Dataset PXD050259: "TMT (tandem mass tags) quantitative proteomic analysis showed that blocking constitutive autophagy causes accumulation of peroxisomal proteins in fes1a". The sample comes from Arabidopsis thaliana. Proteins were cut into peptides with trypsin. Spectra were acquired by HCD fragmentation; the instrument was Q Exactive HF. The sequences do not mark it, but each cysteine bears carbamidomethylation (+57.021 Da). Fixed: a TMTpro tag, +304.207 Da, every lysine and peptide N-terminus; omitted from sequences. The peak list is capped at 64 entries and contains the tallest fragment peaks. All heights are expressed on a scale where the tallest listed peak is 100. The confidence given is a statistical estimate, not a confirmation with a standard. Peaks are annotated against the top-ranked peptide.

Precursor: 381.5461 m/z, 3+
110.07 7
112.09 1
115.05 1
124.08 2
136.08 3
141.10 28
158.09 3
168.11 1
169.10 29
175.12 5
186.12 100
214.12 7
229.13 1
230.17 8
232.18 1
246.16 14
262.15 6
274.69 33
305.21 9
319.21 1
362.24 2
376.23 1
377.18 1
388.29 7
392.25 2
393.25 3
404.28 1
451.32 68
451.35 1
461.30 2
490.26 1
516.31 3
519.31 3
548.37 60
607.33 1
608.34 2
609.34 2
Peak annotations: cleaved tag 305.21 | H immonium 110.07 | y2 262.15 | y1 175.12 | b3 516.31 | y1-NH3 158.09 | b1 362.24 | y3 377.18 | y4 490.26 | R-NH3 immonium 112.09
Top candidate: GPGHIDSR
Match confidence: 0.90
Mods: only the fixed ones; Theoretical neutral mass: 1141.6165 Da; Share of listed intensity explained: 9%; Backbone bonds with an ion: 6 of 7; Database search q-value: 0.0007